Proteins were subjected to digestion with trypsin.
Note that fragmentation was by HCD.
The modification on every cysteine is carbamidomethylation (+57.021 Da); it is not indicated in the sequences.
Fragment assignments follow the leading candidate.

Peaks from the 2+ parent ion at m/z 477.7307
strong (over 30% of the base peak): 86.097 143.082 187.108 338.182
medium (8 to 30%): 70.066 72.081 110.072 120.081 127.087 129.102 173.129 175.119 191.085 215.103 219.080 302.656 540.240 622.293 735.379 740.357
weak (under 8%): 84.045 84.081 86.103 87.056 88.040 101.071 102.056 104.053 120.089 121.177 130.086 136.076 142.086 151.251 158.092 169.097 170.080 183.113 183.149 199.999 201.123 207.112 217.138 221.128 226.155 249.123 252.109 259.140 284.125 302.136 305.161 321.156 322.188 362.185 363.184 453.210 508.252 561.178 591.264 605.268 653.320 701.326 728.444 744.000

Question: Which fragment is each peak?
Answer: y1 +R 175.12, y2 +Y 338.18, y3 +D 453.21, y4 +S 540.24, y5 +L 653.32, y6 +S 740.36, b2 +DV 215.10, b3 +S 302.14, y1-NH3 158.09, y2-NH3 321.16, b3-H2O 284.13, a1 88.04, a2 187.11, int(SL-CO) 173.13, int(SL-H2O) 183.11, int(SL) 201.12, immonium V 72.08, immonium L/I 86.10, immonium Y 136.08

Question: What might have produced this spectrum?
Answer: DVSLSDYR
Confidence: 0.99

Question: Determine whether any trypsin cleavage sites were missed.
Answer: No, none.